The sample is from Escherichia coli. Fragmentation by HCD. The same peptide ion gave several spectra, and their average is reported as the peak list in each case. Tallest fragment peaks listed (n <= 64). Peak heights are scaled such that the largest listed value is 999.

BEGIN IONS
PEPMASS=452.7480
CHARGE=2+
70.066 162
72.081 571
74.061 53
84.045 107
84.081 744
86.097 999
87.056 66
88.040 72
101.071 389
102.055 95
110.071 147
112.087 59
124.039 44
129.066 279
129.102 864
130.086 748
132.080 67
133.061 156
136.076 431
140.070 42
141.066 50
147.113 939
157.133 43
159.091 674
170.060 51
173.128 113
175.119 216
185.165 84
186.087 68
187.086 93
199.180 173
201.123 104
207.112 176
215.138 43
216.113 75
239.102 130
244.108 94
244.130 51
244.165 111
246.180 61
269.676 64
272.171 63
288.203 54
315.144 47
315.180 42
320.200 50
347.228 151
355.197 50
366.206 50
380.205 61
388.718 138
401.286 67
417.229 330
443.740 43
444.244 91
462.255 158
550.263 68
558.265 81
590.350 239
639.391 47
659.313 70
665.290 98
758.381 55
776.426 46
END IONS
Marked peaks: 147.113 = y1 | 129.102 = y1-H2O | 130.086 = y1-NH3 | 84.081 = K-NH3 immonium | 159.091 = W immonium | 72.081 = V immonium | 101.071 = a2 | 417.229 = y7 2+ | 129.066 = b2 | 590.350 = y5 | 462.255 = y4 | 347.228 = y3 | 388.718 = y6 2+ | 173.128 = int(TV-CO) | 201.123 = int(TV) | 244.108 = int(GW) | 444.244 = y4-H2O | 558.265 = b5 | 216.113 = int(GW-CO) | 88.040 = D immonium | 659.313 = b6 | 246.180 = y2 | 380.205 = y6-NH3 2+ | 758.381 = b7 | 74.061 = T immonium | 244.130 = int(KD) | 315.144 = b3 | 776.426 = y6 | 443.740 = p-H2O 2+ | 315.180 = int(WK)
Putative IDs: {"AGWKDTVK": "confident"}
Formula: C41H65N11O12; Calculated monoisotopic mass: 903.4814 Da; Matched intensity: 64%; Bond coverage: 7 of 7